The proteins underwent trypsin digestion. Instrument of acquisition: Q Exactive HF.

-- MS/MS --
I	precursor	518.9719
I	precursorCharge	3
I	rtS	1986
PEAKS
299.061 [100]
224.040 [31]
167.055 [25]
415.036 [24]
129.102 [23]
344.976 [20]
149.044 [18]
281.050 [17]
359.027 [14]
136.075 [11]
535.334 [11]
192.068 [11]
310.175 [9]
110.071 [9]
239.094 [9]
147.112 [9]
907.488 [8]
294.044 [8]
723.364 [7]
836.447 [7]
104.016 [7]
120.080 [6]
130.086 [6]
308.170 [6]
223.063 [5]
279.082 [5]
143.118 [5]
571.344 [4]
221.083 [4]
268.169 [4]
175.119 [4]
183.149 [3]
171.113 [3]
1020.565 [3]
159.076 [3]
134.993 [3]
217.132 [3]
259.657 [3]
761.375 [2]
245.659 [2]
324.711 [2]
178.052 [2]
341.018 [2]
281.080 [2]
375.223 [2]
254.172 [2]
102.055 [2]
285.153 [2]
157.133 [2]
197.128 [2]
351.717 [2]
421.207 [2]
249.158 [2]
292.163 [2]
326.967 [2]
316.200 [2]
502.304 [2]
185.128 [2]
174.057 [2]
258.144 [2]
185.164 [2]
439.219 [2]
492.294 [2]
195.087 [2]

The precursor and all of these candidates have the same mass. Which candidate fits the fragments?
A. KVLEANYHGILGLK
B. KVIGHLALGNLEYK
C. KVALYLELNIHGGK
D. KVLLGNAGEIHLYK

B - KVIGHLALGNLEYK.

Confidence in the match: very strong
Interpreted peaks:
E immonium	102.055
H immonium	110.071
y1-H2O+	129.102
y1-NH3+	130.086
Y immonium	136.075
y1+	147.112
b5-NH3++	259.657
b5++	268.169
y2-H2O+	292.163
y2+	310.175
b6-NH3++	316.200
b6++	324.711
b7-NH3++	351.717
y3-H2O+	421.207
y3+	439.219
b10++	502.304
b5+	535.334
y6+	723.364
y7+	836.447
y8+	907.488
y9+	1020.565